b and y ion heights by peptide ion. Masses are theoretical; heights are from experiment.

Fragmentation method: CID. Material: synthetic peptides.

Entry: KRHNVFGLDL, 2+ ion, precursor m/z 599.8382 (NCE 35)
247.1288:4 <y2>
285.2033:2 <b2>
318.1904:1 <b5++>
360.2129:1 <y3>
391.7246:4 <b6++>
417.2344:1 <y4>
420.2354:3 <b7++>
422.2623:2 <b3>
476.7774:41 <b8++>
534.2909:100 <b9++>
536.3052:6 <b4>
564.3028:9 <y5>
635.3736:14 <b5>
782.4420:10 <b6>
839.4635:3 <b7>
914.4730:4 <y8>
952.5475:2 <b8>
1070.5741:2 <y9>

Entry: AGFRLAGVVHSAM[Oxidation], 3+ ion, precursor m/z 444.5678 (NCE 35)
129.0659:3 <b2>
166.0532:17 <y1>
216.6213:3 <b4++>
231.0943:10 <y4++>
237.0903:3 <y2>
273.1634:4 <b5++>
276.1343:2 <b3>
280.6285:6 <y5++>
308.6819:50 <b6++>
324.1224:7 <y3>
330.1627:20 <y6++>
337.1927:10 <b7++>
358.6734:41 <y7++>
386.7269:42 <b8++>
394.1920:10 <y8++>
432.2354:18 <b4>
436.2610:20 <b9++>
461.1813:12 <y4>
504.7905:14 <b10++>
528.7845:11 <y10++>
545.3195:14 <b5>
548.3065:18 <b11++>
560.2497:100 <y5>
583.8251:64 <b12++>
602.3188:73 <y11++>
616.3566:29 <b6>
630.8295:94 <y12++>
659.3181:10 <y6>
673.3780:28 <b7>
716.3396:59 <y7>
772.4464:12 <b8>
787.3767:3 <y8>
871.5148:2 <b9>

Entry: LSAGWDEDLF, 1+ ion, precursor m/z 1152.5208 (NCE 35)
515.2612:5 <b5>
630.2882:13 <b6>
638.2668:2 <y5>
759.3308:13 <b7>
824.3461:3 <y6>
874.3577:46 <b8>
881.3676:4 <y7>
952.4047:23 <y8>
987.4418:100 <b9>
1039.4368:3 <y9>